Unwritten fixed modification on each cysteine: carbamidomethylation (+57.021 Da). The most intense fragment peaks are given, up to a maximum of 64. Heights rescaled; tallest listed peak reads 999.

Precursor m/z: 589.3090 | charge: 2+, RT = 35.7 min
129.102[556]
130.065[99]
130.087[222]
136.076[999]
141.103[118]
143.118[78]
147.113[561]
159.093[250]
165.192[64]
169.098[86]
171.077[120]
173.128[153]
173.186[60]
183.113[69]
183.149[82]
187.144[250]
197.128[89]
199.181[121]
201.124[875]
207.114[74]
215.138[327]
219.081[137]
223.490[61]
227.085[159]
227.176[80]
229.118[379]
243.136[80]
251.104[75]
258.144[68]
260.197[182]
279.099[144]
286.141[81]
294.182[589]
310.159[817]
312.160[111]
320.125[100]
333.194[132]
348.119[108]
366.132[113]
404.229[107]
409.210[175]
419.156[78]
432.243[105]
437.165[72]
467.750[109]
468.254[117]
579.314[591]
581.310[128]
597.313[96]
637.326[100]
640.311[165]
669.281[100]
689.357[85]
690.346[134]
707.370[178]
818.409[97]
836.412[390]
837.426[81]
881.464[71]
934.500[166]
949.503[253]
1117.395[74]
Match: DLLEQFGDLK
Certainty: 99%
Other contenders: none in contention
Molecular formula: C53H84N12O18
Calculated mass: 1176.6027 Da
Precursor mass error: +0.7 ppm
Cleavages seen: 7 of 9
Fragment matches: 147.113 is y1 +K | 260.197 is y2 +L | 432.243 is y4 +GD | 579.314 is y5 +F | 707.370 is y6 +Q | 836.412 is y7 +E | 949.503 is y8 +L | 229.118 is b2 +DL | 129.102 is y1-H2O | 130.087 is y1-NH3 | 689.357 is y6-H2O | 690.346 is y6-NH3 | 818.409 is y7-H2O | 201.124 is a2 | 286.141 is int GDL | 320.125 is int FGD

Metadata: Recorded for this sample: organism: Plasmodium falciparum; strain: NF54; extract: streptavidin pull-down of biotinylated proteins; method: nanoLC-MS/MS Orbitrap Exploris 480 DDA positive mode. Digestion enzyme: trypsin. Method used for fragmentation: HCD.